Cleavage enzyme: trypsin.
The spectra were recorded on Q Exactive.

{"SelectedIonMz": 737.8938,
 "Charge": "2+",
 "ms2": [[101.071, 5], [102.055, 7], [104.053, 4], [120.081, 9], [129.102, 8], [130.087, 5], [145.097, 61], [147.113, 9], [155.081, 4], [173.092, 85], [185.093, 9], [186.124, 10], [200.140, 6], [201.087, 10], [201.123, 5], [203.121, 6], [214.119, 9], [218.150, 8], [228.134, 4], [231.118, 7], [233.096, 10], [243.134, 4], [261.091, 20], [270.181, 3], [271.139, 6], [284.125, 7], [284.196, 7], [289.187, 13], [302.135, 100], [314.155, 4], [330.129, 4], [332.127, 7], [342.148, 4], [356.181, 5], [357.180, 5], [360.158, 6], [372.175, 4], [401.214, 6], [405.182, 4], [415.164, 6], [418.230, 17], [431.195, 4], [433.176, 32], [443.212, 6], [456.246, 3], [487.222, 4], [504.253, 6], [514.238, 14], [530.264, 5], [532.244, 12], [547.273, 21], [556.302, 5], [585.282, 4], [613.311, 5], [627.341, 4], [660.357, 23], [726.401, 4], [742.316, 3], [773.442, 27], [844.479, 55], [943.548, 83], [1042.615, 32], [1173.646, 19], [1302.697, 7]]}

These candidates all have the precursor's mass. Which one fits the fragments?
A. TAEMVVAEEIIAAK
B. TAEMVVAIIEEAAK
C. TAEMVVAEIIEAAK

Candidate B.

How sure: secure, 99%
Peaks accounted for: E immonium (102.055), M immonium (104.053), y_1-H2O (129.102), y_1-NH3 (130.087), a_2 (145.097), y_1 (147.113), b_2-H2O (155.081), b_2 (173.092), y_2-H2O (200.140), int AE (201.087), y_2-NH3 (201.123), int MV-CO (203.121), y_2 (218.150), int MV (231.118), int EM-CO (233.096), int IE (243.134), int EM (261.091), int VVA (270.181), b_3-H2O (284.125), int VAI (284.196), y_3 (289.187), b_3 (302.135), int EEA (330.129), int AEM (332.127), int EMV-H2O (342.148), int EMV (360.158), int IEE (372.175), a_4 (405.182), b_4-H2O (415.164), y_4 (418.230), int AEMV (431.195), b_4 (433.176), int IEEA (443.212), b_5-H2O (514.238), b_5 (532.244), y_5 (547.273), y_6 (660.357), y_7 (773.442), y_8 (844.479), y_9 (943.548), y_10 (1042.615), y_11 (1173.646), y_12 (1302.697)